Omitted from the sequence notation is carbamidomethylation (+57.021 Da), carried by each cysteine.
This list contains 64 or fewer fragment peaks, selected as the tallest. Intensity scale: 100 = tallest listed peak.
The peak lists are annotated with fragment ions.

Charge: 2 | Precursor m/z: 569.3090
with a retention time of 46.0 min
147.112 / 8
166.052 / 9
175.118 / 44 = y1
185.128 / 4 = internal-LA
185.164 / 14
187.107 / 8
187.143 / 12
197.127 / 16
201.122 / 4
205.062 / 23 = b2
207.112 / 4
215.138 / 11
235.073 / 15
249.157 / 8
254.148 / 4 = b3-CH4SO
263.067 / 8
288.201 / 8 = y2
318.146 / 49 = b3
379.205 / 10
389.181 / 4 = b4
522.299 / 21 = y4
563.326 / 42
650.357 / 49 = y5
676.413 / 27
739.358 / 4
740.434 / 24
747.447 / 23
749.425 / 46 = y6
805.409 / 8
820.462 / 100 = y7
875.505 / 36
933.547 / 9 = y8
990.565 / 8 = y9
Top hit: M[Oxidation]GLAVQAYLR (confident)
Monoisotopic mass: 1136.6012 Da
Bond coverage: 8 of 9
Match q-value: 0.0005
Precursor neutral mass: 1136.603 Da
Residues whose order the peaks leave open: A7-Y8

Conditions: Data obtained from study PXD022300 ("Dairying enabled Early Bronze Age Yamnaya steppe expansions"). Sample details: organism: Homo sapiens; material: dental calculus (ancient). The digest was prepared with trypsin. The mass spectrometer was Q Exactive HF.